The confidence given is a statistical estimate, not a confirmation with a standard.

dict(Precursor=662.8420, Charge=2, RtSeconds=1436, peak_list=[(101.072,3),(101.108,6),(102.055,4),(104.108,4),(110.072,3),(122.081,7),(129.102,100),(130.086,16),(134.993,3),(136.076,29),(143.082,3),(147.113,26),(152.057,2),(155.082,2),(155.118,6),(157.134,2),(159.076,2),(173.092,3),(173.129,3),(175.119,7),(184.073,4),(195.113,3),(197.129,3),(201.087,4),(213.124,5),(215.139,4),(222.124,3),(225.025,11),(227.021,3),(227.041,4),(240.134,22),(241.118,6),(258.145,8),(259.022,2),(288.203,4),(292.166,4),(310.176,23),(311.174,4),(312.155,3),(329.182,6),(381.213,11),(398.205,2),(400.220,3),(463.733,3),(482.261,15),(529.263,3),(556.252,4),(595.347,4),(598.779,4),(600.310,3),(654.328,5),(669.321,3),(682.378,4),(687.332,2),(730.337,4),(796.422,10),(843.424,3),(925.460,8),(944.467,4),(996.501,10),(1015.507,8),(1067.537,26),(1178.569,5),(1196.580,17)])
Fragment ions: 101.108 = a1, 102.055 = imm(E), 129.102 = y1-H2O, 130.086 = y1-NH3, 136.076 = imm(Y), 143.082 = AA internal, 147.113 = y1, 155.082 = TA-H2O internal, 173.092 = TA internal, 197.129 = LT-H2O internal, 201.087 = EA internal, 215.139 = LT internal, 240.134 = b2-H2O, 241.118 = b2-NH3, 258.145 = b2, 292.166 = y2-H2O, 310.176 = y2, 311.174 = b3-H2O, 312.155 = b3-NH3, 329.182 = b3, 381.213 = y3, 400.220 = b4, 463.733 = b9-H2O++, 482.261 = y4, 529.263 = b5, 595.347 = y5, 654.328 = prec-NH3++, 682.378 = y6, 730.337 = b7, 796.422 = y7, 843.424 = b8, 925.460 = y8, 944.467 = b9, 996.501 = y9, 1015.507 = b10, 1067.537 = y10, 1178.569 = b11, 1196.580 = y11
Top candidate: KEAAENSLTAYK - 0.99
Modified residues: none | Share of listed intensity explained: 81% | Bonds covered: 11 of 11 | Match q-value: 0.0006 | Observed mass: 1323.669 Da

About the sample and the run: Sample from Macrostomum lignano. Conditions of this sample: strain: DV1. Cleavage enzyme: trypsin. Spectra were recorded on Q Exactive using HCD fragmentation.